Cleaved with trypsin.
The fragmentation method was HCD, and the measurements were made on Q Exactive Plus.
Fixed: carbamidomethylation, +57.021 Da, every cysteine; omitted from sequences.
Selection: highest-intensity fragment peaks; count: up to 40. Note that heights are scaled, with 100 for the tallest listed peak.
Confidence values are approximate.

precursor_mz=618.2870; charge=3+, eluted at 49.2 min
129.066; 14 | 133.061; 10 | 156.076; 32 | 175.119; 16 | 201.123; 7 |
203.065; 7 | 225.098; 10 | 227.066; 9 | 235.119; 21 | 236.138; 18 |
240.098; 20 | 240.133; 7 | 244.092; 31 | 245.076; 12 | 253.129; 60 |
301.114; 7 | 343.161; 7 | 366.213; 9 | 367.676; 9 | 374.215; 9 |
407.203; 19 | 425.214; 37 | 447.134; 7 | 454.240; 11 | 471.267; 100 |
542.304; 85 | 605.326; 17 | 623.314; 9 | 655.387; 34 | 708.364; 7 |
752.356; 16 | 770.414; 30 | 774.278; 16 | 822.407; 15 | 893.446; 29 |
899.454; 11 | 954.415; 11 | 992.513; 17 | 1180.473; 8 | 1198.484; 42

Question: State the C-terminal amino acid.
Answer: Arginine, i.e. R.

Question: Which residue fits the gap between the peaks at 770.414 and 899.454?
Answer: It works out to 129.040, which fits glutamate (E) (residue mass 129.043).

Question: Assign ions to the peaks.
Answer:
471.267,y4+
542.304,y5+
1198.484,b11+
425.214,b4+
655.387,y6+
770.414,y7+
407.203,b4-H2O+
236.138,y4++
175.119,y1+
752.356,b7+
245.076,int. DE
954.415,b9+
454.240,y4-NH3+
899.454,y8+
225.098,b2+
374.215,y3+
623.314,b6+
367.676,b7-H2O++
227.066,int. DE-H2O
1180.473,b11-H2O+
447.134,int. SDED
203.065,int. SD
201.123,int. SL
240.133,int. APA

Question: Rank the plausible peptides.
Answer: HSSLPTESDEDIAPAQR (90%)

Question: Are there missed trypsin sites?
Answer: Zero.

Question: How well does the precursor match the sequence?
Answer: The expected m/z is 618.2939, making the error -11.2 ppm.